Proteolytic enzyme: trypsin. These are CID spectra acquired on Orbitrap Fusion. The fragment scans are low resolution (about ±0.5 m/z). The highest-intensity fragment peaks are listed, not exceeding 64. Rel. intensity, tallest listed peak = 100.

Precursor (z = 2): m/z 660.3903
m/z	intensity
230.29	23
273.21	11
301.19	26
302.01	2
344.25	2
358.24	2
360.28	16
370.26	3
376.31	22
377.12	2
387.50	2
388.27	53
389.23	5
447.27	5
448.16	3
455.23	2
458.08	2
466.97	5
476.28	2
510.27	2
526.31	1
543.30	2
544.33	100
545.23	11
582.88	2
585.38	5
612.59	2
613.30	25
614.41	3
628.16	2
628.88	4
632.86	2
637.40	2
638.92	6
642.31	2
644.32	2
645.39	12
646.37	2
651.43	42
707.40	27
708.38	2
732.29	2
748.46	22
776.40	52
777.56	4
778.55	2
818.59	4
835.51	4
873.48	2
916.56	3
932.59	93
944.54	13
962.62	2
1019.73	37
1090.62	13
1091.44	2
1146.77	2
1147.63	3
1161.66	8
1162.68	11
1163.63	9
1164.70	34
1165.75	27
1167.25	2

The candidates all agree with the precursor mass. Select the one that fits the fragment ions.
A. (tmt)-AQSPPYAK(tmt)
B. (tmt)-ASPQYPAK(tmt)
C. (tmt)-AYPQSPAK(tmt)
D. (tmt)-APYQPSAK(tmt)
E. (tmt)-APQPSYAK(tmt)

B
The b and y ions that match come to 9 for A, 15 for B, 9 for C, 7 for D and 8 for E.

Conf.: 99%
What each peak is: y1 = 376.31, y2 = 447.27, y3 = 544.33, y4 = 707.40, y5 = 835.51, y6 = 932.59, y6^2 = 466.97, y7 = 1019.73, b1 = 301.19, b2 = 388.27, b4 = 613.30, b5 = 776.40, b6 = 873.48, b7 = 944.54, y1-18 = 358.24, y5-17 = 818.59, b2-18 = 370.26, a1 = 273.21, a2 = 360.28, a4 = 585.38, a5 = 748.46, a7 = 916.56, precursor-18^2 = 651.43, y1 13C = 377.12, b2 13C = 389.23, y3 13C = 545.23, b4 13C = 614.41, y4 13C = 708.38, b5 13C = 777.56